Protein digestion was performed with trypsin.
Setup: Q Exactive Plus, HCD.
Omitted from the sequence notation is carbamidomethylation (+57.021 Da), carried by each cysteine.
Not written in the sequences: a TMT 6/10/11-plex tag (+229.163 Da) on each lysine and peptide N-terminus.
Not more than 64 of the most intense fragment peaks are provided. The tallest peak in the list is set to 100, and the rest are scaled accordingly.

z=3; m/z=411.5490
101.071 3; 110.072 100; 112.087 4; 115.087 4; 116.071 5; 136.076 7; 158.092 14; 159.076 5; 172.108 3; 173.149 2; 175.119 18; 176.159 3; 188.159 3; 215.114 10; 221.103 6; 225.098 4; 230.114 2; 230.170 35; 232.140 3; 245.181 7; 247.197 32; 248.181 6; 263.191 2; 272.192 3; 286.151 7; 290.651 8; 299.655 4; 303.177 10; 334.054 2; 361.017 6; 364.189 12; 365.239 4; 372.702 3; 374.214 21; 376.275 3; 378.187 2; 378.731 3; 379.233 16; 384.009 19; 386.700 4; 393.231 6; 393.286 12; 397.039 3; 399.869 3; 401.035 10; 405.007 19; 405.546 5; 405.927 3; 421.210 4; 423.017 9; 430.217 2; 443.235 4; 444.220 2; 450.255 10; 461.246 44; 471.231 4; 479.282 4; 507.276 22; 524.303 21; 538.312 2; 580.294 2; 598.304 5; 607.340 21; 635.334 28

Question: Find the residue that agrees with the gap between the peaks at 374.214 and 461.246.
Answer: Gap: 87.032 | Match: serine (S) | Residue mass: 87.032

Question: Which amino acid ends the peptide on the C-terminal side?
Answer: R (arginine).

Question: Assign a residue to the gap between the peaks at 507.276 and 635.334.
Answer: Observed difference: 128.058. Matching residue: glutamine (Q). Residue mass: 128.059.

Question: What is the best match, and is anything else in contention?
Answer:
#1 YGGQHSAAGR [0.99]

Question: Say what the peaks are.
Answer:
- 175.119: y1
- 232.140: y2
- 303.177: y3
- 374.214: y4
- 461.246: y5
- 598.304: y6
- 299.655: y6 2+
- 393.231: b1
- 450.255: b2
- 507.276: b3
- 635.334: b4
- 386.700: b5 2+
- 430.217: b6 2+
- 158.092: y1-NH3
- 215.114: y2-NH3
- 286.151: y3-NH3
- 443.235: y5-H2O
- 444.220: y5-NH3
- 580.294: y6-H2O
- 290.651: y6-H2O 2+
- 378.187: b5-NH3 2+
- 421.210: b6-H2O 2+
- 365.239: a1
- 479.282: a3
- 607.340: a4
- 405.546: p-H2O 3+
- 159.076: int. SA
- 225.098: int. HS
- 230.114: int. SAA
- 101.071: immonium Q
- 110.072: immonium H
- 112.087: immonium R-NH3
- 136.076: immonium Y
- 230.170: tag ion